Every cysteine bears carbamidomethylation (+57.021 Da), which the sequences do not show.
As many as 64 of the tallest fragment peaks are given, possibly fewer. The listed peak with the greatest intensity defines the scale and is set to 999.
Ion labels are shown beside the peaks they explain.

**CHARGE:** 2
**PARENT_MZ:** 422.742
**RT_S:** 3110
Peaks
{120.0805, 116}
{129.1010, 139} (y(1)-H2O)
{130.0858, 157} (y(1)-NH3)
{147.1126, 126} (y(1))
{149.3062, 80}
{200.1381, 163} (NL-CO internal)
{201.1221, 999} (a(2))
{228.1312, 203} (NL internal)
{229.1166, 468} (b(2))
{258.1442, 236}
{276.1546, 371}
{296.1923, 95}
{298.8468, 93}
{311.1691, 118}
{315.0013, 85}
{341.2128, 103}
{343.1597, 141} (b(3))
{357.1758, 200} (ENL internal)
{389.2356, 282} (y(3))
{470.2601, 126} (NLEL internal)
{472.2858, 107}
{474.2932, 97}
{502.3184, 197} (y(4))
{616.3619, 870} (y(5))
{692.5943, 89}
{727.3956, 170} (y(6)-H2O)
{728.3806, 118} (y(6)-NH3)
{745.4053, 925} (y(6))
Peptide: VENLELK, low; else VENLEIK, low
The sequence fits with Ile and with Leu.

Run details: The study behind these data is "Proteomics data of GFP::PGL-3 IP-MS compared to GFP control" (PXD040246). Sample: Caenorhabditis elegans. Experimental condition: material: embryos; treatment: heat stress (26 °C); extract: GFP-Trap immunoprecipitation. Protease for the digest: trypsin. The mass spectrometer used was Orbitrap Exploris 480, with HCD as the fragmentation method.